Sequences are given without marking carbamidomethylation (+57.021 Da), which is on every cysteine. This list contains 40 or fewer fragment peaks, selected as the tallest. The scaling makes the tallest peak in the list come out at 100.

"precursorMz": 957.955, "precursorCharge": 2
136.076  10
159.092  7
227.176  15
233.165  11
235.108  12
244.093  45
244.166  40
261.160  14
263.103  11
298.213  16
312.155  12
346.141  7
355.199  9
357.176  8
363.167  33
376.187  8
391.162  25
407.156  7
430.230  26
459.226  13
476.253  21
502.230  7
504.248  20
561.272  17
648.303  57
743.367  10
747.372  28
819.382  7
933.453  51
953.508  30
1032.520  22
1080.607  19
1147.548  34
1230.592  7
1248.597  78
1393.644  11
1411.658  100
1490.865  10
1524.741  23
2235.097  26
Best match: GADFLYTDVWVSMGEPK
Probability: 0.99
Could also be: none found
Chemical formula: C88H127N19O27S; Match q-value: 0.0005; Residues the ladder does not order: G1-D3, G14-E15, P16-K17
Marked peaks: y12 1411.66, y11 1248.60, y6 648.30, y8 933.45, b3 244.09, y2 244.17, y10 1147.55, a4 363.17, y7 747.37, y4 430.23, b4 391.16, y13 1524.74, y9 1032.52, a5 476.25, b5 504.25, y5 561.27, FL internal 261.16, DF-CO internal 235.11, FL-CO internal 233.17, DF internal 263.10, y12-H2O 1393.64, immonium Y 136.08, y3-H2O 355.20, DFL internal 376.19, immonium W 159.09, TDVW internal 502.23, y11-H2O 1230.59

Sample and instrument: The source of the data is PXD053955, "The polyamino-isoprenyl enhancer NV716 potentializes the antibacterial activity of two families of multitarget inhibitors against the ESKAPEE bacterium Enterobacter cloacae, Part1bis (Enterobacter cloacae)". Species of origin: Enterobacter cloacae. The sample: strain: ATCC 23355; material: cell lysate; extract: streptavidin enrichment of click-labelled proteins. The protein sample was treated with trypsin for digestion. MS/MS acquired on Q Exactive Plus. Note that fragments of known charge are reported as if singly charged.